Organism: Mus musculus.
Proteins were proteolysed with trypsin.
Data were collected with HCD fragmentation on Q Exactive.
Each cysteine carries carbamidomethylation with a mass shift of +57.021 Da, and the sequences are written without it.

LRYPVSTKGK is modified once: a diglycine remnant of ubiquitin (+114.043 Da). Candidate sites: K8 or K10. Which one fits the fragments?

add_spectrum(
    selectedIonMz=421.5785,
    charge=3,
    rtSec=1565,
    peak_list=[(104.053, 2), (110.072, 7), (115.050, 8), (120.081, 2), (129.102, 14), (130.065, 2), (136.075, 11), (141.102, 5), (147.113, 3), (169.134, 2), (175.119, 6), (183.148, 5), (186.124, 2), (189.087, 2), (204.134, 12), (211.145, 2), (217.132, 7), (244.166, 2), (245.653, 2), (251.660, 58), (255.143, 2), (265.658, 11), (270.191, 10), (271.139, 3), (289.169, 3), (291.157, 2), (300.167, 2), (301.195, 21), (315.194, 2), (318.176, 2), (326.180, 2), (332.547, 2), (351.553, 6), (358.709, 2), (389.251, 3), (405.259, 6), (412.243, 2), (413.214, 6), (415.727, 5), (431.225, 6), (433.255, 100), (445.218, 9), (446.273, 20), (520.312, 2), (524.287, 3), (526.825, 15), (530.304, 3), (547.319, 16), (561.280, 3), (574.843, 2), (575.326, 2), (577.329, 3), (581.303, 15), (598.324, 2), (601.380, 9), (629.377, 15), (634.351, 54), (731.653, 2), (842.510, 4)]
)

Modified at K8: LRYPVSTK(+114.04)GK. Take y1 at 147.113 and y2 at 204.134: this evidence fits K8 and not K10.

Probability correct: 0.99
Ion assignments: y1 (147.11) | y2 (204.13) | y3 (446.27) | y4 (547.32) | y5 (634.35) | y9 2+ (575.33) | b2 (270.19) | b3 (433.26) | b3 2+ (217.13) | b4 (530.30) | b4 2+ (265.66) | b5 (629.38) | b5 2+ (315.19) | b6 2+ (358.71) | y1-H2O (129.10) | y2-H2O (186.12) | a3 (405.26) | a5 (601.38) | int. ST (189.09) | int. K(+114.04)G (300.17) | int. STK(+114.04)-H2O (413.21) | int. STK(+114.04) (431.23) | imm. Y (136.08)